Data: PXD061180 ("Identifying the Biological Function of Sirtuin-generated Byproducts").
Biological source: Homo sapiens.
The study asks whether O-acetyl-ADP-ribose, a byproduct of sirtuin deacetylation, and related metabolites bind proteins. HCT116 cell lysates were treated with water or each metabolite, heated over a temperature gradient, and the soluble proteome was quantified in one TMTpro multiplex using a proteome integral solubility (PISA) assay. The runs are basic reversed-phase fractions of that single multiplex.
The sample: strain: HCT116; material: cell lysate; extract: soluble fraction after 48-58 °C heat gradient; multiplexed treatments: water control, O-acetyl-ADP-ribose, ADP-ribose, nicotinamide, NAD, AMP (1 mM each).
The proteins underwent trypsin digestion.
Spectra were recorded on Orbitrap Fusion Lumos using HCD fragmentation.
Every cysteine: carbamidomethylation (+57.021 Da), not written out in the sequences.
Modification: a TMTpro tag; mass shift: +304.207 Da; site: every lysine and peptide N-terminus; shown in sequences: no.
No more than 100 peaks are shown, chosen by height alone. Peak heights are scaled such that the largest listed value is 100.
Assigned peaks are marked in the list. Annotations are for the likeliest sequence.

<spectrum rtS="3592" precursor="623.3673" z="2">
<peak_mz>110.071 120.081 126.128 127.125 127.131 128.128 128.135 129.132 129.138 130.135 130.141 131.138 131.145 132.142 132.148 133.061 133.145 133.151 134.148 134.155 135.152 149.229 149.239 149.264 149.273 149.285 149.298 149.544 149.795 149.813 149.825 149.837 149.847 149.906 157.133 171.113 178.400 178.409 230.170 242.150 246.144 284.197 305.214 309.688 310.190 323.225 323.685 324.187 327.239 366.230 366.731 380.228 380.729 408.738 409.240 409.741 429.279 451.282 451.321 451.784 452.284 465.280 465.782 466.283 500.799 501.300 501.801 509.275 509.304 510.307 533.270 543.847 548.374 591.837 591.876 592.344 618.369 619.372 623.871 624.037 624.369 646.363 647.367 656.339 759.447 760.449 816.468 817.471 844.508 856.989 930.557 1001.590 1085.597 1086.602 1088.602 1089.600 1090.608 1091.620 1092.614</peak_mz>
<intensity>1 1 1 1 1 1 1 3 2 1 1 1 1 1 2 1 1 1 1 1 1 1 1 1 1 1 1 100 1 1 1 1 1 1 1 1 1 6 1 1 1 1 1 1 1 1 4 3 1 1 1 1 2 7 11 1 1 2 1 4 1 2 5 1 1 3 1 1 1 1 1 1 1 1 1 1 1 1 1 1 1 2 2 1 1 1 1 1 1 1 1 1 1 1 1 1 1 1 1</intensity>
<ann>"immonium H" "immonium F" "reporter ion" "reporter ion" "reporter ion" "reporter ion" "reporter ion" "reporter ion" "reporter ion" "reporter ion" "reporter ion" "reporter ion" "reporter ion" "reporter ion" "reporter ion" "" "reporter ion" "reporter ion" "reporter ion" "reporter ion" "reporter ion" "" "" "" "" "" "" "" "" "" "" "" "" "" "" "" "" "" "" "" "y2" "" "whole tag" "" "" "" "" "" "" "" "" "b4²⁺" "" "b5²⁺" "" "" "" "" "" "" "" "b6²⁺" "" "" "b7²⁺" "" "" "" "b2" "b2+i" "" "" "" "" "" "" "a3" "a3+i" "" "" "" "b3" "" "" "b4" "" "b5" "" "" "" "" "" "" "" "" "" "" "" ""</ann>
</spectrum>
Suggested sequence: FGHLGLAIN
ID confidence: 90%
Lower-ranked matches: nothing close
Molecular formula: C52[13C]7H93N13[15N]2O14
Theoretical neutral mass: 1244.7202 Da
Error: -0.1 ppm
Share of listed intensity explained: 22%
Precursor neutral mass: 1244.720 Da
Order not shown by the fragments: F1-G2, I8-N9